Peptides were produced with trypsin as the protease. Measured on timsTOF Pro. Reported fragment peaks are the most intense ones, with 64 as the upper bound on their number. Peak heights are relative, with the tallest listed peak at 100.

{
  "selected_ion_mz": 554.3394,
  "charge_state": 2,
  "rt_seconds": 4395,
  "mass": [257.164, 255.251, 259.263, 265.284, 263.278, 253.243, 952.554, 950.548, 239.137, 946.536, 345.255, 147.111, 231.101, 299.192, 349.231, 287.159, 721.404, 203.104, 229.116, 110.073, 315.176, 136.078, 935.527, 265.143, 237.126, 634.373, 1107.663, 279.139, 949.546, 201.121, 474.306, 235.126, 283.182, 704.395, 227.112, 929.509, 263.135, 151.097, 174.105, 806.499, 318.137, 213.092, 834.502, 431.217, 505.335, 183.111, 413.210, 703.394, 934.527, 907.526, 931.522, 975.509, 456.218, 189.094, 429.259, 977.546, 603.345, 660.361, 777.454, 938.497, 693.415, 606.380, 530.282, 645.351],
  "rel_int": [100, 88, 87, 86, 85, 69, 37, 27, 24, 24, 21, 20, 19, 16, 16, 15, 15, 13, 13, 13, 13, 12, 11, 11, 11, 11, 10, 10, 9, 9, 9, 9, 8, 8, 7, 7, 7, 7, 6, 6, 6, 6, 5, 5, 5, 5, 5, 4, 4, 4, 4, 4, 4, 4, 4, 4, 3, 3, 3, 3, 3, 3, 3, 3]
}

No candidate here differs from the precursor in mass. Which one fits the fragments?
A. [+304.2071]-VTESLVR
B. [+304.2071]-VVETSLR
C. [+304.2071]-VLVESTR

Answer: A ([+304.2071]-VTESLVR).

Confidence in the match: secure, 99%
Labelled peaks: 257.164 = y2-NH3 | 474.306 = y4 | 505.335 = b2 | 603.345 = y5 | 606.380 = a3 | 634.373 = b3 | 693.415 = a4 | 703.394 = b4-H2O | 704.395 = y6 | 721.404 = b4 | 806.499 = a5 | 834.502 = b5